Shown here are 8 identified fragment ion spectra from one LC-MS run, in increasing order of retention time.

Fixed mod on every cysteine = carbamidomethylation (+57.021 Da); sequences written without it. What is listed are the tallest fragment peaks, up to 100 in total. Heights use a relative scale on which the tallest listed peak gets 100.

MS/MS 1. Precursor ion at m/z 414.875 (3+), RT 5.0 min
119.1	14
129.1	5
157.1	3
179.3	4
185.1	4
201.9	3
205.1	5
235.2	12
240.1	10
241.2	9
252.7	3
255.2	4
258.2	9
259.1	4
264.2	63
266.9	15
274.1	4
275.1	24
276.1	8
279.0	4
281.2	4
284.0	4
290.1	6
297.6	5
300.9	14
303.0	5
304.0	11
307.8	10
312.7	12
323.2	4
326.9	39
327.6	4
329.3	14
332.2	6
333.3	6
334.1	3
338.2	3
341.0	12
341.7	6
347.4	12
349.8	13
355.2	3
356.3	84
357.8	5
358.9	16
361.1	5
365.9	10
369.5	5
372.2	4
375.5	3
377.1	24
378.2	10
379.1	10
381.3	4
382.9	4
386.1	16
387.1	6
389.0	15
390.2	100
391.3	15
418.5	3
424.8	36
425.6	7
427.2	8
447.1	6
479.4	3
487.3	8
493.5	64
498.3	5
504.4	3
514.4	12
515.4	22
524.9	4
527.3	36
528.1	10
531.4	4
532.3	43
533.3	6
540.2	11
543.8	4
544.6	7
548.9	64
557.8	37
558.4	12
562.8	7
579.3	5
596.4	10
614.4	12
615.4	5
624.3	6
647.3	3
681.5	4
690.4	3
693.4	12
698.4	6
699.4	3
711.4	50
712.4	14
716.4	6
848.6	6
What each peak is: b2-H2O at 240.1, b2 at 258.2, y5++ at 264.2, b4++ at 266.9, y6++ at 307.8, y3 at 333.3, b6-H2O++ at 349.8, y7++ at 356.3, b6++ at 358.9, b3-H2O at 377.1, y4 at 390.2, y4 isotope at 391.3, y8++ at 424.8, b7++ at 427.2, y9++ at 493.5, y5 at 527.3, y5 isotope at 528.1, b4 at 532.3, b4 isotope at 533.3, y10++ at 557.8, y6 at 614.4, y6 isotope at 615.4, y7 at 711.4, y7 isotope at 712.4, b6 at 716.4
Putative peptide: KEHHPSHGASR
Confidence: 0.99
Bond coverage: 8 of 10
Observed mass: 1241.603 Da
Residues the ladder does not order: A9-R11

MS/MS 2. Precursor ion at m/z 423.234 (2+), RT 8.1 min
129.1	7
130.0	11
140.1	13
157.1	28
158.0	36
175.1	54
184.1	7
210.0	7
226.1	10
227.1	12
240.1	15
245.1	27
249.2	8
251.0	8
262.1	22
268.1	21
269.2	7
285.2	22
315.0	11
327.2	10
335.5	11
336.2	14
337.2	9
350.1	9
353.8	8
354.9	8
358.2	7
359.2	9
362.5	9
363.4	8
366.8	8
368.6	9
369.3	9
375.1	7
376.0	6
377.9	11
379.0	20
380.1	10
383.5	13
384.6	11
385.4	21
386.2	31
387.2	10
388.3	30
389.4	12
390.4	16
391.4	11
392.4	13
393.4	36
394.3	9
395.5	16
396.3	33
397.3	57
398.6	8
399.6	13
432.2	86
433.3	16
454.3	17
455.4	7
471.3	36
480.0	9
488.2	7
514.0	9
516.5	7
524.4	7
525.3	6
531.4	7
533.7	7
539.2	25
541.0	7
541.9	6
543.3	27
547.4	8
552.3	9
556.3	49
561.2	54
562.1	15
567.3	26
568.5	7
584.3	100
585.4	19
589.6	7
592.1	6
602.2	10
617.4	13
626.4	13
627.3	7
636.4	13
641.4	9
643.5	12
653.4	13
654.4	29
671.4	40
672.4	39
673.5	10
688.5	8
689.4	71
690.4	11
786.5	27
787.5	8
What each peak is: a1 at 129.1, y1-H2O at 157.1, y1 at 175.1, y2 at 262.1, b2-NH3 at 268.1, b2 at 285.2, y3-NH3 at 358.2, y3 at 375.1, a3 at 386.2, y4 at 432.2, y4 isotope at 433.3, b4 at 471.3, y5-H2O at 543.3, y5 at 561.2, y5 isotope at 562.1, b5-NH3 at 567.3, b5-NH3 isotope at 568.5, b5 at 584.3, b5 isotope at 585.4, b6-NH3 at 654.4, b6 at 671.4, y6 at 689.4, y6 isotope at 690.4
Putative peptide: RQEGISR
Confidence: 0.99
Bond coverage: 6 of 6
Observed mass: 844.453 Da
Residues the ladder does not order: none

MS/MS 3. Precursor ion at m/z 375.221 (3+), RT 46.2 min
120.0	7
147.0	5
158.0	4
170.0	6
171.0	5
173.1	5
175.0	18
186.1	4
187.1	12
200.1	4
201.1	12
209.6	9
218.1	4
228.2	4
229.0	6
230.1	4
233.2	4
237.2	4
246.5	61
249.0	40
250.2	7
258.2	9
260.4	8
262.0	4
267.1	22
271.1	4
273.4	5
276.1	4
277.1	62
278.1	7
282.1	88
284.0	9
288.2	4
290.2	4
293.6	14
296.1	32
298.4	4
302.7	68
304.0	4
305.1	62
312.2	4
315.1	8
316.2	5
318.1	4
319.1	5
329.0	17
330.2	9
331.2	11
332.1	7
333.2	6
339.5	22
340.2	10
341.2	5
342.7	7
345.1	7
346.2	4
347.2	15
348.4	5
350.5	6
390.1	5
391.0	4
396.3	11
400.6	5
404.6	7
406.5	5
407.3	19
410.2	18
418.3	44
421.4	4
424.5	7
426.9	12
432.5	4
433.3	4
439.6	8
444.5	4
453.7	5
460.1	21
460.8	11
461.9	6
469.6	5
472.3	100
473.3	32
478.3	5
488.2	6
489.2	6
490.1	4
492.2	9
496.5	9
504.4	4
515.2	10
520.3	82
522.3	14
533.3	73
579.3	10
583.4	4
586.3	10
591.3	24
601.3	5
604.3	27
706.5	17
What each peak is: y1 at 147.0, y2-NH3 at 201.1, y4++ at 209.6, y2 at 218.1, b2 at 237.2, y5++ at 267.1, b6++ at 296.1, y6++ at 302.7, y3 at 305.1, b4 at 407.3, b8++ at 410.2, y4 at 418.3, b5 at 520.3, y5 at 533.3, y6-H2O at 586.3, b6 at 591.3, y6 at 604.3, b7 at 706.5
Putative peptide: VHLGIADLSAK
Confidence: 0.99
Bond coverage: 8 of 10
Observed mass: 1122.641 Da
Residues the ladder does not order: V1-H2, L3-G4

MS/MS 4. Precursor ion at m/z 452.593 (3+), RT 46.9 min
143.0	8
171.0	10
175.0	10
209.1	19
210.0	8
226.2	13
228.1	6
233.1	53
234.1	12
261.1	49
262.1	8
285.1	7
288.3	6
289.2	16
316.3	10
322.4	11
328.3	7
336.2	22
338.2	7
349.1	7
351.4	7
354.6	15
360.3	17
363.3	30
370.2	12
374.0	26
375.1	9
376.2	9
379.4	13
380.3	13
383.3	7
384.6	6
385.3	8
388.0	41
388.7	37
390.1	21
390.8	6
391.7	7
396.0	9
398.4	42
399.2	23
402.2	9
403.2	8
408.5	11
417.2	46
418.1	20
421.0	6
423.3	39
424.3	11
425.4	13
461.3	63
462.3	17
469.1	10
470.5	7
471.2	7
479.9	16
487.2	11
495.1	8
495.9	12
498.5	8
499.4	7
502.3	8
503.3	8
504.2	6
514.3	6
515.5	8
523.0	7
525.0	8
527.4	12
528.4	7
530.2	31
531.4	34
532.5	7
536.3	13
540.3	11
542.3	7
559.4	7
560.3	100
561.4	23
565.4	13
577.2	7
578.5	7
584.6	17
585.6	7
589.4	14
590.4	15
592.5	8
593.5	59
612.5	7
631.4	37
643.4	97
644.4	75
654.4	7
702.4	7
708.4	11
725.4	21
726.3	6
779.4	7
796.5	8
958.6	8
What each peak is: b2 at 171.0, b3 at 285.1, y3 at 289.2, y7++ at 316.3, y4 at 360.3, b8++ at 363.3, a4 at 370.2, y5 at 461.3, y5 isotope at 462.3, y11++ at 479.9, y12++ at 536.3, b6 at 540.3, y6-H2O at 542.3, y6 at 560.3, y6 isotope at 561.4, y13++ at 593.5, y7 at 631.4, b7 at 654.4, y8 at 702.4, b8 at 725.4, b8 isotope at 726.3, b9-NH3 at 779.4, b9 at 796.5, y11 at 958.6
Putative peptide: GLNLAANAAVTAAAK
Confidence: 0.99
Bond coverage: 10 of 14
Observed mass: 1354.757 Da
Residues the ladder does not order: G1-L2, A13-K15

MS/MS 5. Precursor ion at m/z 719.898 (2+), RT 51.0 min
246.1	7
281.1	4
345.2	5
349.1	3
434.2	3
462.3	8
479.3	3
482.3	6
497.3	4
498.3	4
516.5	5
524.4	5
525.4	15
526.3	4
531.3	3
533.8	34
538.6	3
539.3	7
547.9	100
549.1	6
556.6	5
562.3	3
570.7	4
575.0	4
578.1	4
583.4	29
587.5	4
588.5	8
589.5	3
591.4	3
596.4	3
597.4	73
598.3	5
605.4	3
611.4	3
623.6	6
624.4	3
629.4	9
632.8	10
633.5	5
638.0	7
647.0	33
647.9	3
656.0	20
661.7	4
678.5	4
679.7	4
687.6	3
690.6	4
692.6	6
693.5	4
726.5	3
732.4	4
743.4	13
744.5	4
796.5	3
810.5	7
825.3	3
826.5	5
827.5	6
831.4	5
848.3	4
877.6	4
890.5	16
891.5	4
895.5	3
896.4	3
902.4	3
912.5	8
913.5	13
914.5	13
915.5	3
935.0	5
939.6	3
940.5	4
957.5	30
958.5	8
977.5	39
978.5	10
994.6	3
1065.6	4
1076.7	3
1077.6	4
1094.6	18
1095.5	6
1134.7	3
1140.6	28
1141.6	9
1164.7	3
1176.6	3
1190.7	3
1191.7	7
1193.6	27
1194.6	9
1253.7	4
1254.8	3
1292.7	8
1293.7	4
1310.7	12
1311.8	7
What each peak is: b3-H2O at 281.1, y3 at 345.2, a4 at 434.2, b4 at 462.3, y4 at 482.3, b5-H2O at 531.3, b9++ at 547.9, b10++ at 597.4, y5-H2O at 611.4, y5 at 629.4, b11++ or y11-H2O++ at 647.0, y11++ at 656.0, y6 at 743.4, y6 isotope at 744.5, b7 at 810.5, y7 at 890.5, y7 isotope at 891.5, b8-NH3 at 940.5, b8 at 957.5, b8 isotope at 958.5, y8 at 977.5, y8 isotope at 978.5, b9-NH3 at 1077.6, b9 at 1094.6, b9 isotope at 1095.5, y9 at 1140.6, y9 isotope at 1141.6, b10-NH3 at 1176.6, b10 at 1193.6, b10 isotope at 1194.6, y10 at 1253.7, y10 isotope at 1254.8, b11 at 1292.7, y11 at 1310.7, y11 isotope at 1311.8
Putative peptide: KGIYSFNFHVVK
Confidence: 0.99
Bond coverage: 11 of 11
Observed mass: 1437.781 Da
Residues the ladder does not order: none

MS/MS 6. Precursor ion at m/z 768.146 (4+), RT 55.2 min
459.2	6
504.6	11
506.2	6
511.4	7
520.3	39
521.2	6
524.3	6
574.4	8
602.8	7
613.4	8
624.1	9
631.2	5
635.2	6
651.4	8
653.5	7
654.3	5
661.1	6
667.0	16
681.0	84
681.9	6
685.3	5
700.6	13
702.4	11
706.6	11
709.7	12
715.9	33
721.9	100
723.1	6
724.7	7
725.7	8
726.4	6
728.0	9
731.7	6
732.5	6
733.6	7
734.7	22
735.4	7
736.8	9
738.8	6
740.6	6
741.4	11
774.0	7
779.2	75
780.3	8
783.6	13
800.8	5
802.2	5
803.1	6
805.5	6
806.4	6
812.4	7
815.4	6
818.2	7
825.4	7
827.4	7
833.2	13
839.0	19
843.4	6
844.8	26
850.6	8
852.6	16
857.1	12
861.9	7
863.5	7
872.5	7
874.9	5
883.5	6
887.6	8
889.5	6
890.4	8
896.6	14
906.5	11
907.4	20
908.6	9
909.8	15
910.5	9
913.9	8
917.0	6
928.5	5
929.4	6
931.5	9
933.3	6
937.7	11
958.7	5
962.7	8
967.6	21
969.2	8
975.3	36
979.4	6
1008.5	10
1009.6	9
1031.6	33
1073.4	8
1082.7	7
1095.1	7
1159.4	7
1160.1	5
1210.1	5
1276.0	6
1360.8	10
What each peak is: b5 at 511.4, y4 at 520.3, y4 isotope at 521.2, y5 at 635.2, b13++ at 681.0, b20+++ at 721.9, y7 at 779.2, y7 isotope at 780.3, b22+++ at 783.6, b16++ at 852.6, y8 at 907.4, y8 isotope at 908.6, b17++ at 909.8, b26+++ at 937.7, b18++ at 967.6, b27+++ at 975.3, y9 at 1008.5, b19++ at 1031.6, b13 at 1360.8
Putative peptide: KALVVTIQEAHGLPVM(+15.99)DDQTQGSDPYIK
Confidence: 0.99
Bond coverage: 13 of 27
Species: Mus musculus
Observed mass: 3068.555 Da
Residues the ladder does not order: K1-V5, T6-L13, P14-M16, P25-Y26

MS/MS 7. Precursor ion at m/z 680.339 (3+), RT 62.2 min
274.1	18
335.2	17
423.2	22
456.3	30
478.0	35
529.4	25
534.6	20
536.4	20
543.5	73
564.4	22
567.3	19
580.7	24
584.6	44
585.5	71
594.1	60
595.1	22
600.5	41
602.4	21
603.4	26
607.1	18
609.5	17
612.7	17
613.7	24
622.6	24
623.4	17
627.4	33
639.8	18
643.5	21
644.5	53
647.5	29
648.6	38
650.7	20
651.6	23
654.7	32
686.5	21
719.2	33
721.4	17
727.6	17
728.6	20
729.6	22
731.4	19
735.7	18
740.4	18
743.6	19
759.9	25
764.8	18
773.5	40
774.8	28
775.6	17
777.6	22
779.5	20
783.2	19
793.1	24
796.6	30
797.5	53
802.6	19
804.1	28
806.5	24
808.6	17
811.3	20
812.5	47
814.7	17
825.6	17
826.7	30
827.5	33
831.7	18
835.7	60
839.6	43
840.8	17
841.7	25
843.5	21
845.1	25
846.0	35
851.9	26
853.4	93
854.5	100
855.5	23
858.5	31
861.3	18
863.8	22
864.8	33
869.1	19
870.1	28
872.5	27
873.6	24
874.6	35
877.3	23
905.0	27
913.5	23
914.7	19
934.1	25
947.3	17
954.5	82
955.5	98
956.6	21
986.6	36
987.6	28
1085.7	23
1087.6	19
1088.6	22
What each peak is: y3 at 423.2, b4 at 456.3, y8++ at 478.0, y4 at 536.4, b10++ at 543.5, b5-H2O at 567.3, y10++ at 584.6, b5 at 585.5, b11++ at 594.1, b12++ at 622.6, b6 at 686.5, b7 or b14-H2O++ at 743.6, y6 at 796.6, y7 at 853.4, b8 at 872.5, b17++ at 947.3, y8 at 954.5, b9 at 986.6, b9 isotope at 987.6, b10 at 1085.7
Putative peptide: LTQIETGENVTGMELEFK
Confidence: 0.99
Bond coverage: 11 of 17
Observed mass: 2037.995 Da
Residues the ladder does not order: L1-I4, G7-E8, M13-E14, E16-F17

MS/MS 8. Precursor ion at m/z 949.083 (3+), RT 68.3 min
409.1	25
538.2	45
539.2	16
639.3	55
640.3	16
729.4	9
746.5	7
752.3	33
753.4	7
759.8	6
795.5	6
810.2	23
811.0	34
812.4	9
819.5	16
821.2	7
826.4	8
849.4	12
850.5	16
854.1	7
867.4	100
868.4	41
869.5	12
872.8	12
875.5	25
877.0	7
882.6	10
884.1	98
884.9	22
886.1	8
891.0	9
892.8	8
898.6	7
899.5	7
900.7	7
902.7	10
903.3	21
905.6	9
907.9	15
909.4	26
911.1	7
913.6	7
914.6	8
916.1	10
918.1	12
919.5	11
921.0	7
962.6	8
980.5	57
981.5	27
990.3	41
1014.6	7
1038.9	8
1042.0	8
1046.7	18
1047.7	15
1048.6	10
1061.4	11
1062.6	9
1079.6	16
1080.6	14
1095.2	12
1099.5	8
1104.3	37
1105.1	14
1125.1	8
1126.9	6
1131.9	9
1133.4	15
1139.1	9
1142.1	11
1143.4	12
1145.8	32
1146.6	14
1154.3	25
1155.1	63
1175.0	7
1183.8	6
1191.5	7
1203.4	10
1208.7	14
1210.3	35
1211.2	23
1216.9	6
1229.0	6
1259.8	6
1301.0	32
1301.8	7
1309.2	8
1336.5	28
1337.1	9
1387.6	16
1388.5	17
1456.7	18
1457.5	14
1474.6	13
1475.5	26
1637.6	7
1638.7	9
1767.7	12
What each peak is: y3 at 409.1, y4 at 538.2, y4 isotope at 539.2, y5 at 639.3, y5 isotope at 640.3, y6 at 752.3, y6 isotope at 753.4, b7 at 812.4, b14++ at 819.5, y7-H2O at 849.4, y7 at 867.4, y7 isotope at 868.4, b15++ at 884.1, y15++ at 909.4, y8-H2O at 962.6, y8 at 980.5, y8 isotope at 981.5, b17++ at 990.3, y9 at 1079.6, y9 isotope at 1080.6, b19-H2O++ at 1095.2, y18++ at 1099.5, b19++ at 1104.3, b10 at 1143.4, b20-H2O++ at 1145.8, b20++ at 1154.3, y10-NH3 at 1191.5, b21-H2O++ at 1210.3, b22++ at 1301.0, b23++ at 1336.5, b12 at 1387.6, b12 isotope at 1388.5, b13 at 1474.6, b14 at 1637.6
Putative peptide: NPPPQDYESDDESYEVLDLTEYAR
Confidence: 0.99
Bond coverage: 16 of 23
Observed mass: 2844.227 Da
Residues the ladder does not order: N1-D6, E8-S9, D11-E12

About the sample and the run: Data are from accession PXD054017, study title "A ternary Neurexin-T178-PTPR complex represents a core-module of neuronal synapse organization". The study covers Mus musculus and Rattus norvegicus. Brain or neuron membrane fractions solubilized in CL-91, affinity-purified, run briefly on SDS-PAGE, lanes cut in two sections, in-gel trypsin digest; nanoLC C18, acetic acid/acetonitrile gradient, Orbitrap Elite (CID top10) or Q Exactive HF-X (HCD top25), positive mode. Sample details: material: brain membrane fraction; treatment: affinity purification with anti-NRX1-3; method: Orbitrap Elite, CID top10. Digestion of the proteins employed trypsin. These are CID spectra. Low-resolution MS/MS; allow 0.5 m/z on fragment masses.